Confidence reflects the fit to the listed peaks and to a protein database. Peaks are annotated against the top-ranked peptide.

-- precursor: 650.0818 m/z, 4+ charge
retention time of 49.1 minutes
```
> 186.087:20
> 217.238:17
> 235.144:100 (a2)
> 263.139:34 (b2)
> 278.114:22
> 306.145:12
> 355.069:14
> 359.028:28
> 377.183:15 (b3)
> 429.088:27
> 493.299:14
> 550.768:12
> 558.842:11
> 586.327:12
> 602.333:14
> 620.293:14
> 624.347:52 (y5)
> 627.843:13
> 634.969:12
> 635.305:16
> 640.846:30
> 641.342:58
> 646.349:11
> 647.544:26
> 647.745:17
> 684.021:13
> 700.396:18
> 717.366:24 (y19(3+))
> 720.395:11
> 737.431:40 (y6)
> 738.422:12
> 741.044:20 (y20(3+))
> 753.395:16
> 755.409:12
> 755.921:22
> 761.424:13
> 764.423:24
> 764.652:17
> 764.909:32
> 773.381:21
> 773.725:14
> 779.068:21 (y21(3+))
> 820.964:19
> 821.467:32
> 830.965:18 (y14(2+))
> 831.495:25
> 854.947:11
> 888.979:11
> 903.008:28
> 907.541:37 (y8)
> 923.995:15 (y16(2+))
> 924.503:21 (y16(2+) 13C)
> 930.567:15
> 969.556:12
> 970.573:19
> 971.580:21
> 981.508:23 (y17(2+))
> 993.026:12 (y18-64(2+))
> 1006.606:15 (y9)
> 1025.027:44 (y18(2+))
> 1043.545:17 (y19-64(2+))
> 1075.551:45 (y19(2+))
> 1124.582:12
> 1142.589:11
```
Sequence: VYNATSDADLKEHM(ox)VGIIFSRSK
How sure: very high
Not ruled out: none in contention
Modifications: oxidation on M14
Precursor mass error: +1.0 ppm
Matched intensity: 40%
Protein match: E3 ubiquitin-protein ligase MYCBP2 (Mycbp2, Q7TPH6)
Residues: 4010-4032
Taxon: Mus musculus
Measured neutral mass: 2596.298 Da
Stretches of unproven order: V1-Y2, A8-D9, L10-M14, G16-I17, F19-K23

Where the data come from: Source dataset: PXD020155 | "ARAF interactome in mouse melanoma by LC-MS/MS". organism=Mus musculus. Conditions of this sample: strain: NRAS-mutated mouse melanoma cells; material: cultured melanoma cells; medium: HAM F-12 with 10% fetal bovine serum; extract: anti-ARAF immunoprecipitation, on-bead tryptic digest. The enzyme used for digestion was trypsin. Instrument: Q Exactive HF-X (fragmentation by HCD).